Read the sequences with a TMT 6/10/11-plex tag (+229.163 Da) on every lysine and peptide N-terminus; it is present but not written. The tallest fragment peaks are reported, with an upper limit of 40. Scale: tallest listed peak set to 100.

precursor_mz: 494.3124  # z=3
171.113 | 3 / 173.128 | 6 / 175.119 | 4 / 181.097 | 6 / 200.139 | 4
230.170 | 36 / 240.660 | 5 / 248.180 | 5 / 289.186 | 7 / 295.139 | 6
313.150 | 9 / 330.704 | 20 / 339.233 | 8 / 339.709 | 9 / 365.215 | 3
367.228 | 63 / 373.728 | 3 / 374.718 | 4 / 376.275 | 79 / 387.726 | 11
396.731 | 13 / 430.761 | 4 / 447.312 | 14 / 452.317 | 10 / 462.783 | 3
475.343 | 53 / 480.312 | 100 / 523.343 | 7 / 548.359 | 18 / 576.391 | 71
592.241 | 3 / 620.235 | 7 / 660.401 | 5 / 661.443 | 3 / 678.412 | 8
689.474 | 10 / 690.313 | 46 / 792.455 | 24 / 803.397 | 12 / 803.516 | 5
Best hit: HLPTNITVK - secure
Mods: only the fixed ones
Formula: C62[13C]8H119N15[15N]2O17
Precursor error: -1.7 ppm
Backbone bonds with an ion: 8 of 8
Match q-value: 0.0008
Protein match: AT22563p2 (Dmel\CG30100, A1ZAD7)
Location: 61-69
Residues the ladder does not order: none
Interpreted peaks:
376.275  y1
475.343  y2
576.391  y3
689.474  y4
803.516  y5
367.228  b1
480.312  b2
240.660  b2^2+
289.186  b3^2+
678.412  b4
339.709  b4^2+
792.455  b5
396.731  b5^2+
660.401  b4-18
330.704  b4-18^2+
387.726  b5-18^2+
339.233  a1
452.317  a2
295.139  int PTN-18
313.150  int PTN
230.170  cleaved tag

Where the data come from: Sample origin: Drosophila melanogaster. Sample details: run type: fraction series; strain: w1118; material: thorax (skeletal muscle), male; mixed conditions: age 1 week and 8 weeks; fraction: 3. Peptides were generated by digestion with trypsin. The peptide ions were fragmented by HCD; the mass spectrometer was Orbitrap Fusion.